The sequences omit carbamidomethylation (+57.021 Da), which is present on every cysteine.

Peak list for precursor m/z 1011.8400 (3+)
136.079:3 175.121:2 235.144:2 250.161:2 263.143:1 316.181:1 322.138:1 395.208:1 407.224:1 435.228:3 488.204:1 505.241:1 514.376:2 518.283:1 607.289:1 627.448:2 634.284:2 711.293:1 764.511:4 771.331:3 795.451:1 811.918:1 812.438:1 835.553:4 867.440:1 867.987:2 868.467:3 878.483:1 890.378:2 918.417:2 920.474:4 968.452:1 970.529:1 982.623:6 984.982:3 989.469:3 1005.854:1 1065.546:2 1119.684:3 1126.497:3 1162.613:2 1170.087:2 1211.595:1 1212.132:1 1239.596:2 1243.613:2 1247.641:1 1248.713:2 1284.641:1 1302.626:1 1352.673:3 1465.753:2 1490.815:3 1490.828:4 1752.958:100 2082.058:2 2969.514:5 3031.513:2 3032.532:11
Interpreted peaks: 175.121 = y1 | 920.474 = y16^2 | 984.982 = y17^2 | 2082.058 = y18 | 1170.087 = y20^2 | 1243.613 = y21^2 | 322.138 = b3 | 435.228 = b4 | 1065.546 = b9 | 1302.626 = b22^2 | 1352.673 = y12-NH3 | 1005.854 = parent-H2O^3
Possible identities:
1. ASYILM[Oxidation]EKIEPEPFENCLLRPGSPAR (prob. 0.90)
Modified residues: oxidation on M6
Molecular formula: C134H213N35O41S2
Theoretical neutral mass: 3032.5100 Da
Intensity explained: 11%
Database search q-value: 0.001
Source protein: Glutathione synthetase (GSS, P48637)
Protein's organism: Homo sapiens
Precursor neutral mass: 3032.498 Da

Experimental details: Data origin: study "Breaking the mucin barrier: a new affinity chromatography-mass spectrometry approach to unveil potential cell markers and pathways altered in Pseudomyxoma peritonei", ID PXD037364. The study's record names Homo sapiens and Trypanosoma cruzi cruzi. The sample was digested using trypsin. Instrument for these spectra: TripleTOF 6600.